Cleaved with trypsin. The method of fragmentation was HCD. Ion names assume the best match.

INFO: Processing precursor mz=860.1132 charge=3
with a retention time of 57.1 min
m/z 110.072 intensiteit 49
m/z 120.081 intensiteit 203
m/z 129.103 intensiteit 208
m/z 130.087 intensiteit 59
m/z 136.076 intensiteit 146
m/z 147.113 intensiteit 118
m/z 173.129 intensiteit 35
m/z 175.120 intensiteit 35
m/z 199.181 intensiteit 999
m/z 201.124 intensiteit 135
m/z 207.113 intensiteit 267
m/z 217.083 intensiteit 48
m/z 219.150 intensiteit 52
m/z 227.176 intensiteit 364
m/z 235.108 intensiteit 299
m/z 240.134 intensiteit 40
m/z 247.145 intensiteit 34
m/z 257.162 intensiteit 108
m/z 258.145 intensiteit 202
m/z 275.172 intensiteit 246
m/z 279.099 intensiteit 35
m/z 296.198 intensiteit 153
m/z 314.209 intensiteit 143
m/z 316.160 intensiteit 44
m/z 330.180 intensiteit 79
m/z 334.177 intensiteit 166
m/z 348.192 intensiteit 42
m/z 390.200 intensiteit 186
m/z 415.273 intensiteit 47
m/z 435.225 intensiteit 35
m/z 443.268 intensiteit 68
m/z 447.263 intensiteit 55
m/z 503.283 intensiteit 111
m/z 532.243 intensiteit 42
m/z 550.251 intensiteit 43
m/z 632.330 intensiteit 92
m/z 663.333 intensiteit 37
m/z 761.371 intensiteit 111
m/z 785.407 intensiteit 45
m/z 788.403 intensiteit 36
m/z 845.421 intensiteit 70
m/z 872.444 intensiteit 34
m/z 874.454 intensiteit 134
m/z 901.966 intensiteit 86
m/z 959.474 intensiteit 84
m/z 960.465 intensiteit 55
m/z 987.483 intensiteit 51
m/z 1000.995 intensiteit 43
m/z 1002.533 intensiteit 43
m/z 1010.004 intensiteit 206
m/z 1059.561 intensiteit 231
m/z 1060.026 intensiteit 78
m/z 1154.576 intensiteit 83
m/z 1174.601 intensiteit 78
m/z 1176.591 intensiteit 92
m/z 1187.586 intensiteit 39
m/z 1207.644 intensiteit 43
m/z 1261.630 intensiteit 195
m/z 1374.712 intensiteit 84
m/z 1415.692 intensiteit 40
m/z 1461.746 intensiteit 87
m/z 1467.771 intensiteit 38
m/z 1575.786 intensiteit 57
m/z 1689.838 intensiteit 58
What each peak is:
147.113  y1 +K
275.172  y2 +Q
390.200  y3 +D
503.283  y4 +I
632.330  y5 +E
761.371  y6 +E
874.454  y7 +L
1059.561  y9 +GK
1174.601  y10 +D
1261.630  y11 +S
1374.712  y12 +L
1461.746  y13 +S
1575.786  y14 +N
788.403  y14^2
1689.838  y15 +N
845.421  y15^2
901.966  y16^2 +L
959.474  y17^2 +D
1010.004  y18^2 +T
1176.591  y21^2 +SFV
227.176  b2 +LI
314.209  b3 +S
129.103  y1-H2O
130.087  y1-NH3
257.162  y2-H2O
258.145  y2-NH3
1000.995  y18-H2O^2
296.198  b3-H2O
443.268  b4-H2O
1187.586  b11-NH3
199.181  a2
173.129  internal-IS-CO
201.124  internal-IS
207.113  internal-SF-CO
217.083  internal-TD
219.150  internal-FV-CO
235.108  internal-SF
247.145  internal-FV
330.180  internal-ISF-H2O
334.177  internal-SFV
348.192  internal-ISF
435.225  internal-SFVT
447.263  internal-ISFV
120.081  imm(F)
ID: LISFVTDLNNSLSDGKLEEIDQK
ID confidence: confident
Elemental formula: C112H184N28O41; Calculated monoisotopic mass: 2577.3174 Da; Intensity explained: 86%; Bonds covered: 19 of 22